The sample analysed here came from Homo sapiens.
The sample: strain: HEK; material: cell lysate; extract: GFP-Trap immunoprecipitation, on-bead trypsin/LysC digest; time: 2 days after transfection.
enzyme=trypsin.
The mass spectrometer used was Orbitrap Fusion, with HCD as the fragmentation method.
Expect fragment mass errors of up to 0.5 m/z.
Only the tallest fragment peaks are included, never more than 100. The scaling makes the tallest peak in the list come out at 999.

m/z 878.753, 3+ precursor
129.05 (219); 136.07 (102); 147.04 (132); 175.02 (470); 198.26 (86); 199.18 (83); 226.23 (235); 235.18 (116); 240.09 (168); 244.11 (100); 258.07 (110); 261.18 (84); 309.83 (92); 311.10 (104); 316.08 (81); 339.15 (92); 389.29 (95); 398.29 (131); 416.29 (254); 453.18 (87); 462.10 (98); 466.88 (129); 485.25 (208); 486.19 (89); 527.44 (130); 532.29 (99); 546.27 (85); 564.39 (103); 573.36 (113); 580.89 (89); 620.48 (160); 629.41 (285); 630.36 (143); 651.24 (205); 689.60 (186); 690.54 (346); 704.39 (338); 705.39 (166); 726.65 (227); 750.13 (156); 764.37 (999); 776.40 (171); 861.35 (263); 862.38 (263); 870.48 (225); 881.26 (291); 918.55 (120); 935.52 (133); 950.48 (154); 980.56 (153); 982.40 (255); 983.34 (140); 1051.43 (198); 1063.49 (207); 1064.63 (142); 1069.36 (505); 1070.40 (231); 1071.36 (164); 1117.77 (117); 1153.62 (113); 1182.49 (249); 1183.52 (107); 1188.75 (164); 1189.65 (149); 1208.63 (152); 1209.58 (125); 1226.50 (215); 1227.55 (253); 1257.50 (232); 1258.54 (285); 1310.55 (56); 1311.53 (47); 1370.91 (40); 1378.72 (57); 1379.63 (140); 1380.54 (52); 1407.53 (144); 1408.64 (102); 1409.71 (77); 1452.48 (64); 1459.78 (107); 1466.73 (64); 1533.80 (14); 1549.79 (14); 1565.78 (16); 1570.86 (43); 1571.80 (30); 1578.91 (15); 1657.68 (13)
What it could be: {"EQAAYHLHIYPQLSTTESQASCR with an M+1 precursor": "90%"}
Protein: Unconventional myosin-IXb (MYO9B, Q13459)
Taxon: Homo sapiens
Marked peaks:
ion	m/z
y1+	175.02
y6+	651.24
y8+	881.26
y9+	982.40
y10+	1069.36
y11+	1182.49
y12+	1310.55
y13+	1407.53
y13++	704.39
y19++	1117.77
y21++	1188.75
b2+	258.07
b8+	950.48
b9+	1063.49
b9++	532.29
b10+	1226.50
b18+++	690.54
y10-H2O+	1051.43
b2-H2O+	240.09
b3-H2O+	311.10
b16-H2O++	918.55
immonium Y	136.07
y9+ 13C	983.34
b9+ 13C	1064.63
y10+ 13C	1070.40
y11+ 13C	1183.52
y12+ 13C	1311.53
y13+ 13C	1408.64